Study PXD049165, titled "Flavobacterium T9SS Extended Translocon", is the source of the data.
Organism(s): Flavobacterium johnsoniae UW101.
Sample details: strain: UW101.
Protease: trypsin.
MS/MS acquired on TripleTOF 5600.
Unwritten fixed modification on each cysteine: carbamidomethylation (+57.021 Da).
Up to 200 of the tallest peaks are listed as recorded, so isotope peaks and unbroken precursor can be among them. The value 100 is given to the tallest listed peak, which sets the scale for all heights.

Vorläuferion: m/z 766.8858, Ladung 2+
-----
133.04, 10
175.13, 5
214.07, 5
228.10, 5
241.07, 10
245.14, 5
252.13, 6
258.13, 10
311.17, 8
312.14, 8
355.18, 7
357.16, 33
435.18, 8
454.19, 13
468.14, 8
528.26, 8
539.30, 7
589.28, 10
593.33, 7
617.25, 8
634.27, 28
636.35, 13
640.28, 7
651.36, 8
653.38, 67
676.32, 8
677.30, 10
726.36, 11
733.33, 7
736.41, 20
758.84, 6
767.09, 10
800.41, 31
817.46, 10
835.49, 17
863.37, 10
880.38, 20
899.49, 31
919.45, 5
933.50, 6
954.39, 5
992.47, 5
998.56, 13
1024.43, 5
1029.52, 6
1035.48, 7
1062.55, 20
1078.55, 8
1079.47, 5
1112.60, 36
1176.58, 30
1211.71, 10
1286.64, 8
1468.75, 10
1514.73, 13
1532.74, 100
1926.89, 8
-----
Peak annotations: 175.13 y1, 653.38 y6, 800.41 y7, 899.49 y8, 1062.55 y9, 1176.58 y10, 357.16 b3, 634.27 b5, 733.33 b6, 880.38 b7, 539.30 y5-NH3, 636.35 y6-NH3, 736.41 y7-CH4SO, 835.49 y8-CH4SO, 998.56 y9-CH4SO, 1112.60 y10-CH4SO, 454.19 b4-NH3, 617.25 b5-NH3, 863.37 b7-NH3, 133.04 a1, 1532.74 parent, 252.13 int(PPG), 311.17 int(PVN)
Best match: CPVNYVM[+15.9949]PPGVQR
Chance of being right: 0.99
PTMs: oxidation on M7 | Molecular formula: C66H105N19O19S2 | Calculated monoisotopic mass: 1531.7276 Da | Bond coverage: 6 of 12 | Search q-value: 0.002 | Species: Flavobacterium johnsoniae | Observed mass: 1531.757 Da